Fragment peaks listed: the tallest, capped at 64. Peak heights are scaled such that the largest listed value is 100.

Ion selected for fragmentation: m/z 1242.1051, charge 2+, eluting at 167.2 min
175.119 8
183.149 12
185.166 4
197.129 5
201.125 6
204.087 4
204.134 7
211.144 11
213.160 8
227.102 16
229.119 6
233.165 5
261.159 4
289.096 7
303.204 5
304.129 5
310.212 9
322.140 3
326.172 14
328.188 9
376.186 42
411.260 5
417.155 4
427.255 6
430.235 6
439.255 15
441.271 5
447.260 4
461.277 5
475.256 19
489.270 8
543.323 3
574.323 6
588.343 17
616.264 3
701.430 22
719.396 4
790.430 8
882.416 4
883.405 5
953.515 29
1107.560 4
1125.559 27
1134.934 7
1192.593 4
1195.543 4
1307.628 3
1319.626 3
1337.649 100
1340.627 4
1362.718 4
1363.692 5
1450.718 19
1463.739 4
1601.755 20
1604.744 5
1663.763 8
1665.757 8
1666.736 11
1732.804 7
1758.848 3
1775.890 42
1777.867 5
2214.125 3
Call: LFDLVVMPGGM(ox)GGSNAMASSELVGK
Match probability: 0.80
Lower-ranked matches: LFDLVVM(ox)PGGMGGSNAMASSELVGK (confidence 0.05)
Too few site-determining ions to place the modification firmly.
From protein: Family C56 non-peptidase homologue (C56 family) (G4VDR4) | Species: Schistosoma mansoni | Measured neutral mass: 2482.196 Da
Peak identities for the leading candidate: 376.186 -> b3 | 1601.755 -> y18-CH4SO | 588.343 -> b5 | 790.430 -> y8 | 489.270 -> b4 | 1665.757 -> y18 | 1732.804 -> y19-CH4SO | 204.134 -> y2 | 303.204 -> y3 | 233.165 -> a2 | 461.277 -> a4 | 719.396 -> y7 | 261.159 -> b2 | 1307.628 -> y14

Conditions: The sample under study is from Schistosoma mansoni. Recorded for this sample: material: male posterior third (back end); time: adult, 45 days after mouse infection; sex: male. Protein cleavage by trypsin.